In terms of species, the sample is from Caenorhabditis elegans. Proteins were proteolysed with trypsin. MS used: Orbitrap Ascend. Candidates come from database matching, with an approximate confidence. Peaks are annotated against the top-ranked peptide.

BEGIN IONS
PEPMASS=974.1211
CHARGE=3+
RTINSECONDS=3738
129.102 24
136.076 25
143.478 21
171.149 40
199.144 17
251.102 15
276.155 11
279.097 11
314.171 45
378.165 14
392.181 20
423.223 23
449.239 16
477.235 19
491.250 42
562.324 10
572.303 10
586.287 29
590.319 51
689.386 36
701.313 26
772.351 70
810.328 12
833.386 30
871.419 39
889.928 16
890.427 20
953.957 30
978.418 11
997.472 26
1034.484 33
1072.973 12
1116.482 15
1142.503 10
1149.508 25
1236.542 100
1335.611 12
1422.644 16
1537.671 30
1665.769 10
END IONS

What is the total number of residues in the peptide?
Number of residues: 26.

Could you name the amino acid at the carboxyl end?
The residue is lysine (K).

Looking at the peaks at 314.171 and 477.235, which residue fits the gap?
Gap 163.064: tyrosine (Y), residue mass 163.063.

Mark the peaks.
129.102: y(1)-18 | 136.076: imm. Y | 171.149: a(2) | 199.144: b(2) | 251.102: internal-DY-28 | 276.155: y(2) | 279.097: internal-DY | 314.171: b(3) | 378.165: y(6)-17^2 | 392.181: internal-DYL | 423.223: y(3) | 449.239: a(4) | 477.235: b(4) | 491.250: internal-VDYL | 562.324: a(5) | 572.303: b(5)-18 | 586.287: y(4) | 590.319: b(5) | 689.386: b(6) | 701.313: y(5) | 772.351: y(6) | 833.386: y(14)^2 | 871.419: y(7) | 889.928: y(15)^2 | 890.427: y(15)^2 isotope | 953.957: y(17)^2 | 997.472: y(18)^2 | 1034.484: y(8) | 1072.973: y(19)^2 | 1116.482: y(20)^2 | 1142.503: b(11) | 1149.508: y(9) | 1236.542: y(10) | 1335.611: y(11) | 1422.644: y(12) | 1537.671: y(13) | 1665.769: y(14)

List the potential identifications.
VVDYLVSC(triox)SGALKDSVSDYVADYFEK, 90%

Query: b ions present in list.
b2, b3, b4, b5, b6 and b11.

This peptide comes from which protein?
Condensin complex subunit 1 (dpy-28, Q9U2M1), residues 109 to 134.

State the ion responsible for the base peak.
m/z 1236.542 is identified as y(10), representing the last 10 residues (SDYVADYFEK), charge 1+.